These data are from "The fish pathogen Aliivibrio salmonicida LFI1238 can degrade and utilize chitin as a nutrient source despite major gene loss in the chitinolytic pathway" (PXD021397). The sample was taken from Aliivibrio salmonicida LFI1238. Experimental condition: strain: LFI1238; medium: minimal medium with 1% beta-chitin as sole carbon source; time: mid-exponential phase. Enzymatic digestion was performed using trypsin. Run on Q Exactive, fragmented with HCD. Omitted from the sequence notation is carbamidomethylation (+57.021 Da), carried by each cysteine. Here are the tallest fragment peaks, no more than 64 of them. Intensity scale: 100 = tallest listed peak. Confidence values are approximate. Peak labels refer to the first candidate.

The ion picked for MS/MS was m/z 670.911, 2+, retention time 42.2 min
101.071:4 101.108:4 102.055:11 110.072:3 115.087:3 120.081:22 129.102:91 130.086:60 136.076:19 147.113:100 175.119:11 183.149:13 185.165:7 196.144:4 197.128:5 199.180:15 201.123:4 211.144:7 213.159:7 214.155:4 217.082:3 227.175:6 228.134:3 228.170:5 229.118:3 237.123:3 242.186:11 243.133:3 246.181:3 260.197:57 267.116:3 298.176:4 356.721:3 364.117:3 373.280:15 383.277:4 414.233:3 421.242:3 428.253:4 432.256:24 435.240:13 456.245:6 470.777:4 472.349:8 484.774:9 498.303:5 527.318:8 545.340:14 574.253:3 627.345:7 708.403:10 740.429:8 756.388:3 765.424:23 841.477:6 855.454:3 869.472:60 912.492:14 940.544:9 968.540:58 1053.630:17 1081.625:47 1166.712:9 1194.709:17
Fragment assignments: {"147.113": "y1 +K", "260.197": "y2 +L", "373.280": "y3 +L", "472.349": "y4 +V", "227.175": "b2 +LL", "383.277": "b3 +R", "498.303": "b4 +D", "627.345": "b5 +E", "740.429": "b6 +L", "869.472": "b7 +E", "435.240": "b7++", "968.540": "b8 +V", "484.774": "b8++", "1081.625": "b9 +L", "1194.709": "b10 +L", "129.102": "y1-H2O", "130.086": "y1-NH3", "242.186": "y2-H2O", "199.180": "a2", "841.477": "a7", "940.544": "a8", "1053.630": "a9", "1166.712": "a10", "185.165": "internal VL-CO", "201.123": "internal EV-CO", "213.159": "internal VL", "229.118": "internal EV", "243.133": "internal EL", "101.108": "imm(K)", "102.055": "imm(E)"}
Best hit: LLRDELEVLLK (prob. 99%)
PTMs: none
Theoretical neutral mass: 1339.8075 Da
Bonds covered: 9 of 10
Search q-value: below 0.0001
From protein: Transcription elongation factor GreA (greA, B6END3)
Position in protein: 13-23
Measured neutral mass: 1339.807 Da
Probably co-isolated: VKADIPLSEM[Oxidation]FGYIGSLR (3+), giving y1 175.119, b2 228.170, b4 414.233, y4 432.256, b5 527.318, y5 545.340, y6 708.403, y7 765.424, y8 912.492